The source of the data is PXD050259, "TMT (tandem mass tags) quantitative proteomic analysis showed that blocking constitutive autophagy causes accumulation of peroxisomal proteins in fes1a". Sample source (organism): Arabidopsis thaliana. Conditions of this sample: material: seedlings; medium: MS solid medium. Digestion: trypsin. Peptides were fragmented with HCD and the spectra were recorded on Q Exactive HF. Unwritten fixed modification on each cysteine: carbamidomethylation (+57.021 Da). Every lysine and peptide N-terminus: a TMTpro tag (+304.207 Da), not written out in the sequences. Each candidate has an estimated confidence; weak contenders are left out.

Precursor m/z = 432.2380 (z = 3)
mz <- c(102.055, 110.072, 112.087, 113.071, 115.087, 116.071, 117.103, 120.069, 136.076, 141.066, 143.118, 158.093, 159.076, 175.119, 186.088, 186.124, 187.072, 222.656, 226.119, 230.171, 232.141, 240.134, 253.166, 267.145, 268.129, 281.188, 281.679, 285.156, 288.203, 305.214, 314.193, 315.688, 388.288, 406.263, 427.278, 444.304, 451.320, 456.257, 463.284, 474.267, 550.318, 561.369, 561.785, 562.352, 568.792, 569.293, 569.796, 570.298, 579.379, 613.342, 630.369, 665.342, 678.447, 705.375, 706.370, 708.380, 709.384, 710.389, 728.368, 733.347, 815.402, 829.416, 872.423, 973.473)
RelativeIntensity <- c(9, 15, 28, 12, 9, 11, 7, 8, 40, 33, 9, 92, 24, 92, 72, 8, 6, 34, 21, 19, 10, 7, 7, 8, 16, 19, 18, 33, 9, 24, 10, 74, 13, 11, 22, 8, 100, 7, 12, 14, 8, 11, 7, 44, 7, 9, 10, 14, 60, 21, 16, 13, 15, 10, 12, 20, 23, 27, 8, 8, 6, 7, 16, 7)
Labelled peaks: E immonium at 102.06, R-NH3 immonium at 112.09, y1-NH3 at 158.09, y1 at 175.12, y3 2+ at 222.66, intact tag at 305.21, y2-NH3 at 314.19, y5 2+ at 315.69, b1 at 406.26, y3-NH3 at 427.28, y3 at 444.30, internal GEIR at 456.26, b2 at 463.28, b3 at 550.32, y5-NH3 at 613.34, y5 at 630.37, b4 at 665.34, y6-NH3 at 728.37, y7-NH3 at 815.40, y8-NH3 at 872.42
Call: TGSDGEIRR
Conf.: 0.99
Chemical formula: C46[13C]7H92N16[15N]2O19; Calculated mass: 1293.6962 Da; Precursor error: -3.1 ppm; Bonds covered: 6 of 8; Precursor neutral mass: 1293.692 Da; Residues the ladder does not order: G5-E6, I7-R8